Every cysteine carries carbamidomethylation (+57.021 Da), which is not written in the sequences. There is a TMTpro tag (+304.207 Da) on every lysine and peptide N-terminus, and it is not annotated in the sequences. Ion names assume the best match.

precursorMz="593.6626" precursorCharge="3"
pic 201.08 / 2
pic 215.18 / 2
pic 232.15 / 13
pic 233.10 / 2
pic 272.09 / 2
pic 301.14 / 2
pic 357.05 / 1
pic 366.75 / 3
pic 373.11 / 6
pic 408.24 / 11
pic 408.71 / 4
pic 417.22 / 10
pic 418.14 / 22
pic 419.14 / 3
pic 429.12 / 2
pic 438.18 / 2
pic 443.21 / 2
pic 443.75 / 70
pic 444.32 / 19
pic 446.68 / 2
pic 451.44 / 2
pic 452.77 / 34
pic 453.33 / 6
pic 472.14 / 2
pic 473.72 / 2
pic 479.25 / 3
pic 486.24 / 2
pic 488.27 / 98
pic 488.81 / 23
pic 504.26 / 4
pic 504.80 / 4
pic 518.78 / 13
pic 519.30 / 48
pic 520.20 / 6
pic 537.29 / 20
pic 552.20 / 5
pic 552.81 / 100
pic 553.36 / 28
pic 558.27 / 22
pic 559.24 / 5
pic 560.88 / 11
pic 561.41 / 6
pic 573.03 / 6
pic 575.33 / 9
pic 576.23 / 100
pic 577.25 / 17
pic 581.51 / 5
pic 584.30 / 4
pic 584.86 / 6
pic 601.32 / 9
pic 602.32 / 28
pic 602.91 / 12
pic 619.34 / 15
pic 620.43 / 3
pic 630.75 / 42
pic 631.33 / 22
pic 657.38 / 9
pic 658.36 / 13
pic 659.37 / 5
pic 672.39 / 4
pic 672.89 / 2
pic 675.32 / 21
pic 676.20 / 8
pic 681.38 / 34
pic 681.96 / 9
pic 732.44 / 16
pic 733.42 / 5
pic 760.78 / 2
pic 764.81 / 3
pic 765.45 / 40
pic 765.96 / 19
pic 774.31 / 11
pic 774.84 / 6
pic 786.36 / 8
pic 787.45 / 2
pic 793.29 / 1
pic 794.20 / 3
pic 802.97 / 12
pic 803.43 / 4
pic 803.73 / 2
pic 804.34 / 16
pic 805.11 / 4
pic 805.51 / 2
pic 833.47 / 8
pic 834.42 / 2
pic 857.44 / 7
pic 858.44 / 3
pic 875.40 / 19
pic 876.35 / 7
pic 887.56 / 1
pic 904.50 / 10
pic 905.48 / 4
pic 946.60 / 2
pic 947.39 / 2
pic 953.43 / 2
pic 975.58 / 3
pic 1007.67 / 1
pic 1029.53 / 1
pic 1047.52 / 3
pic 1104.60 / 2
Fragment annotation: y2 +GR = 232.15, y3 +W = 418.14, y4 +T = 519.30, y5 +G = 576.23, y6 +V = 675.32, y7 +E = 804.34, y8 +A = 875.40, y9^2+ +A = 473.72, y10 +T = 1047.52, b4 = 619.34, b5 +I = 732.44, b6 +T = 833.47, b6^2+ = 417.22, b7 +A = 904.50, b7^2+ = 452.77, b8 +A = 975.58, b9 +E = 1104.60, b9^2+ = 552.81, b10^2+ +V = 602.32, b11^2+ +G = 630.75, b12^2+ +T = 681.38, b13^2+ +W = 774.31, b14^2+ +G = 802.97, y5-H2O = 558.27, y6-NH3 = 658.36, y7-H2O = 786.36, b4-H2O = 601.32, b7-H2O^2+ = 443.75, b8-H2O^2+ = 479.25, b12-H2O^2+ = 672.39, b13-H2O^2+ = 765.45, b8^2+ or b3-H2O = 488.27, y3 isotope = 419.14, y4 isotope = 520.20, y5 isotope = 577.25, b4 isotope = 620.43, y6-NH3 isotope = 659.37, y6 isotope = 676.20, b5 isotope = 733.42, y7-H2O isotope = 787.45, b6 isotope = 834.42, y8 isotope = 876.35, b7 isotope = 905.48
Potential peptides:
1. GSGIITAAEVGTWGR (prob. 99%)
Modifications: only the fixed ones | Monoisotopic mass: 1777.9647 Da | Matched intensity: 72% | Bond coverage: 11 of 14 | Protein: Decarboxylase (KY5_2967c, A0A291Q925) | Protein positions: 151-165 | Observed mass: 1777.966 Da

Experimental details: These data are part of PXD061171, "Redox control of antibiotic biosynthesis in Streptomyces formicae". Sample source (organism): Streptomyces formicae. Conditions of this sample: material: whole-cell biomass; medium: SFM agar; time: 5 days growth. Digestion: trypsin. Acquisition: CID on Orbitrap Eclipse. Expect fragment mass errors of up to 0.5 m/z.